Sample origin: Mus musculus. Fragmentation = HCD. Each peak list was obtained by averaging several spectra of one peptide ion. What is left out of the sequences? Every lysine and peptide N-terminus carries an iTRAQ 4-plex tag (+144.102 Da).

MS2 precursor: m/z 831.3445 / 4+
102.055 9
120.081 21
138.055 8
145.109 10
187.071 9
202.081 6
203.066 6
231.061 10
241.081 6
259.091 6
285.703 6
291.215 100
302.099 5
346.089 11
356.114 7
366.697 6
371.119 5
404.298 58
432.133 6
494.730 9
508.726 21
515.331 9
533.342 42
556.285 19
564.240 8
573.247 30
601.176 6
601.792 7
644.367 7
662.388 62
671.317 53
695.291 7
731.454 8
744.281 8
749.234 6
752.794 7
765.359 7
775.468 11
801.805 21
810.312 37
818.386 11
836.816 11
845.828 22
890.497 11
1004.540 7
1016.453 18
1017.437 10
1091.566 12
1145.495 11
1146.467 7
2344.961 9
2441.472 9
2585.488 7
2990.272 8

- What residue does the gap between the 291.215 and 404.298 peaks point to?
  The difference is 113.083, which corresponds to leucine or isoleucine (L/I), residue mass 113.084.

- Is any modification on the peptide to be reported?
  Yes - phosphorylation on S6.

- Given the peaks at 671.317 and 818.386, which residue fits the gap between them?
  The interval measures 147.069 and matches phenylalanine (F), residue mass 147.068.

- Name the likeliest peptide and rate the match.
  1) YTFDFS(ph)EEEDDDAAAADDSNDLEELK (prob. 0.99)

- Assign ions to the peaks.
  [(102.055, "imm E"), (120.081, "imm F"), (145.109, "cleaved tag"), (187.071, "DA internal"), (202.081, "SN internal"), (203.066, "DS internal"), (231.061, "DD internal"), (241.081, "EE-H2O internal"), (259.091, "EE internal"), (291.215, "y1"), (302.099, "DDA internal"), (346.089, "DDD internal"), (404.298, "y2"), (432.133, "DDSN internal"), (515.331, "y3-H2O"), (533.342, "y3"), (556.285, "b3"), (644.367, "y4-H2O"), (662.388, "y4"), (671.317, "b4"), (775.468, "y5"), (818.386, "b5"), (890.497, "y6"), (1004.540, "y7"), (1016.453, "b7-H3PO4"), (1091.566, "y8"), (1145.495, "b8-H3PO4")]

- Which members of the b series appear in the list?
  b3, b4 and b5.